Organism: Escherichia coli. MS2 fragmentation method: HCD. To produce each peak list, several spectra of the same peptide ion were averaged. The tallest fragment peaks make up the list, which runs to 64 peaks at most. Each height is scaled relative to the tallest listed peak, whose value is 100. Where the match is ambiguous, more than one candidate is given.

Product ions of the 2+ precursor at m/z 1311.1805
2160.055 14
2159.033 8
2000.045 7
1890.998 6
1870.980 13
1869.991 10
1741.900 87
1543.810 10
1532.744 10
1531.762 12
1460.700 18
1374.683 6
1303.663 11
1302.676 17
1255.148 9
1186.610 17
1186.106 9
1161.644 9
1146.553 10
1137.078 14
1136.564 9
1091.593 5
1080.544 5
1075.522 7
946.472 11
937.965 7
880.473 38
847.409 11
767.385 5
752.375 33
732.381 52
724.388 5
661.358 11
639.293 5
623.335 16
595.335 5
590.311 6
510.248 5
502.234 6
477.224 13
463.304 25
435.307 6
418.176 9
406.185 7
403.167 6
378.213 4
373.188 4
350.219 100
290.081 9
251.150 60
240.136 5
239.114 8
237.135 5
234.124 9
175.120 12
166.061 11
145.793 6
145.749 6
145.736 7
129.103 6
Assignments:
175.120	y1+
406.185	y3+
477.224	y4+
590.311	y5+
732.381	y7+
847.409	y8+
946.472	y9+
1075.522	y10+
1146.553	y11+
1460.700	y14+
1531.762	y15+
1741.900	y17+
1869.991	y18+
2159.033	y20+
1136.564	y21++
1186.106	y22++
251.150	b2+
350.219	b3+
463.304	b4+
623.335	b5+
752.375	b6+
880.473	b7+
1161.644	b10+
435.307	a4+
595.335	a5+
724.388	a6+
1302.676	p-NH3++
237.135	internal-HV
290.081	internal-C(cam)E
373.188	internal-VIC(cam)
403.167	internal-IC(cam)E
418.176	internal-C(cam)EK
502.234	internal-VIC(cam)E
510.248	internal-HVIC(cam)
1137.078	y21++ 13C
1186.610	y22++ 13C
1532.744	y15+ 13C
1870.980	y18+ 13C
2160.055	y20+ 13C
Best match: IHVIC(cam)EKPLASNLAEVDAAIAC(cam)AR (99%)
PTMs: carbamidomethylation on C5 and carbamidomethylation on C22 | Elemental formula: C112H189N33O35S2 | Calculated mass: 2620.3465 Da | Cleavages seen: 17 of 23